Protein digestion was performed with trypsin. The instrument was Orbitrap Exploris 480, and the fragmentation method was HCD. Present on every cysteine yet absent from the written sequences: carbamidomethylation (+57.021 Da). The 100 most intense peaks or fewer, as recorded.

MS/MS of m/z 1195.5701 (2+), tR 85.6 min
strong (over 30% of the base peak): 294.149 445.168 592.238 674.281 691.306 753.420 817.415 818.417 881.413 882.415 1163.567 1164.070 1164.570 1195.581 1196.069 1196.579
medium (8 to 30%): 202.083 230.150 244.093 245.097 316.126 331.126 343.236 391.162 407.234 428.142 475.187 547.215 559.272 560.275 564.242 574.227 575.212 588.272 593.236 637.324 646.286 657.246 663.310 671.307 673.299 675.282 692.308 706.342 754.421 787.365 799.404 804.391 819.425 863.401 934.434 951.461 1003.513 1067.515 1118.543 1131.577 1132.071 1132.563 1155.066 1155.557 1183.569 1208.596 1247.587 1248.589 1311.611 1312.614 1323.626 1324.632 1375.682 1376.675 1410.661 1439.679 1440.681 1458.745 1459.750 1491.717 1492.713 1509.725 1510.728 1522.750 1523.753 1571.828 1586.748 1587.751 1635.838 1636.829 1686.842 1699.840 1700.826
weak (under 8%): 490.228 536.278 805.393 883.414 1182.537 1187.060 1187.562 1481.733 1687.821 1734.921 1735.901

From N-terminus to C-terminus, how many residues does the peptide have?
The peptide is 20 residues long.

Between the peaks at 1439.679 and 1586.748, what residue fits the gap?
The match is phenylalanine (F): gap 147.069, residue mass 147.068.

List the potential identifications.
  NSNEFVIFKEDSVPM[Oxidation]TEIM[Oxidation]K (confident)

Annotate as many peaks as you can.
mz,ion
294.149,y2
407.234,y3
536.278,y4
637.324,y5
881.413,y7
1067.515,y9
1182.537,y10
1439.679,y12
1586.748,y13
1699.840,y14
202.083,b2
316.126,b3
445.168,b4
592.238,b5
691.306,b6
804.391,b7
951.461,b8
1208.596,b10
1323.626,b11
1410.661,b12
1509.725,b13
230.150,y2-CH4SO
343.236,y3-CH4SO
817.415,y7-CH4SO
863.401,y7-H2O
1003.513,y9-CH4SO
1118.543,y10-CH4SO
1247.587,y11-CH4SO
1375.682,y12-CH4SO
1522.750,y13-CH4SO
1635.838,y14-CH4SO
428.142,b4-NH3
574.227,b5-H2O
575.212,b5-NH3
673.299,b6-H2O
674.281,b6-NH3
787.365,b7-NH3
934.434,b8-NH3
1491.717,b13-H2O
564.242,a5
663.310,a6
1481.733,a13
1163.567,precursor-CH4SO^2
1187.060,precursor-NH3^2
244.093,int NE
245.097,int PM[Oxidation]
331.126,int SNE
391.162,int NEF
475.187,int PM[Oxidation]TE
490.228,int NEFV
588.272,int PM[Oxidation]TEI
593.236,b5 13C
675.282,b6-NH3 13C
692.308,b6 13C
805.393,b7 13C
818.417,y7-CH4SO 13C
819.425,y7-CH4SO 13C2
882.415,y7 13C
883.414,y7 13C2
1164.070,precursor-CH4SO^2 13C
1164.570,precursor-CH4SO^2 13C2
1187.562,precursor-NH3^2 13C
1248.589,y11-CH4SO 13C
1324.632,b11 13C
1376.675,y12-CH4SO 13C
1440.681,y12 13C
1492.713,b13-H2O 13C
1510.728,b13 13C
1523.753,y13-CH4SO 13C
1587.751,y13 13C
1636.829,y14-CH4SO 13C

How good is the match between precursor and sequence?
Error in ppm: +3.1 (calculated m/z 1195.5664).